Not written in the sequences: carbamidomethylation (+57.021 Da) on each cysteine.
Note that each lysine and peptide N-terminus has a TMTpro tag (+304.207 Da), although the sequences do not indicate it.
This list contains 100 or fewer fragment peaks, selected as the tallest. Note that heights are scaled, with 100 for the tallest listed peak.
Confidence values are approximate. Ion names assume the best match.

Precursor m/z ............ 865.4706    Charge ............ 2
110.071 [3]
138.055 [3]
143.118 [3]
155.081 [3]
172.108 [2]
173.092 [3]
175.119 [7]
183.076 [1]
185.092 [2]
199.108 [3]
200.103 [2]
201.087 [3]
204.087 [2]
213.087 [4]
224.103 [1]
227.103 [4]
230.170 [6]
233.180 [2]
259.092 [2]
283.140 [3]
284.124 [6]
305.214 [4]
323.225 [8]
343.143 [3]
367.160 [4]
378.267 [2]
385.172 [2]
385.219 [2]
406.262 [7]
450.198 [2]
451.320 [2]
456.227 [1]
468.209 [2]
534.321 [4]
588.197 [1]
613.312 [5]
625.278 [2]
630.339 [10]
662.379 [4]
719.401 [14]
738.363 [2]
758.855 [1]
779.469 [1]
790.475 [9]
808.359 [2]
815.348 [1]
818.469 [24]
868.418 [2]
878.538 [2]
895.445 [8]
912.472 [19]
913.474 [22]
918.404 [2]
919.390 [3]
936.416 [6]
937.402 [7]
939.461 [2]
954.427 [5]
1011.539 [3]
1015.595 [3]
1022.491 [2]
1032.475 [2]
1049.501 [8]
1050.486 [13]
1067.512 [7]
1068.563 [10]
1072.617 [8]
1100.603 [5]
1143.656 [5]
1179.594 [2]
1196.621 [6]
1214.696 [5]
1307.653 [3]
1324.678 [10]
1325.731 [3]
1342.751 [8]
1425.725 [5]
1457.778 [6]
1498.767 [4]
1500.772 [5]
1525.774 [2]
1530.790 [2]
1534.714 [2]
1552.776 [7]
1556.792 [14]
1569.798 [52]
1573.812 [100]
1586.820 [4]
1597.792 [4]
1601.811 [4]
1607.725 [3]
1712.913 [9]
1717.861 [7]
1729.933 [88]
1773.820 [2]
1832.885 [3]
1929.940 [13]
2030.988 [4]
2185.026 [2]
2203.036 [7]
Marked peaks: 175.12 = y1 | 283.14 = int. PGQ | 305.21 = whole tag | 343.14 = int. PMN | 378.27 = a1 | 385.22 = y3-NH3 | 406.26 = b1 | 456.23 = int. PMNL | 534.32 = b2 | 613.31 = y5-NH3 | 625.28 = int. PGQPMN | 630.34 = y5 | 662.38 = b3 | 719.40 = b4 | 790.48 = a5 | 818.47 = b5 | 895.45 = y8-NH3 | 912.47 = y8 | 913.47 = y8 M+1 | 1011.54 = y9 | 1068.56 = y10 | 1100.60 = b8 | 1179.59 = y11-NH3 | 1196.62 = y11 | 1307.65 = y12-NH3 | 1324.68 = y12 | 1729.93 = precursor
Match: TQQGVPGQPMNLR
Estimated probability: 99%
Also possible: n/a
PTMs: only the fixed ones | Elemental formula: C67[13C]7H125N21[15N]2O22S | Monoisotopic mass: 1728.9266 Da | Mass error: +0.0 ppm | Explained intensity: 39% | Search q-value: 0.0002 | Precursor neutral mass: 1728.927 Da

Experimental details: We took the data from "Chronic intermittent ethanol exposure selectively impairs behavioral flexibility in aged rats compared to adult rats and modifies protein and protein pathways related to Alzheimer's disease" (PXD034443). The biological source of the sample is Rattus norvegicus. Sample conditions: material: hippocampus; time: young adult (8 weeks old at start); tmt mix: ethanol gavage and water gavage rats; fraction: 24. enzyme=trypsin. MS/MS acquired on Q Exactive HF.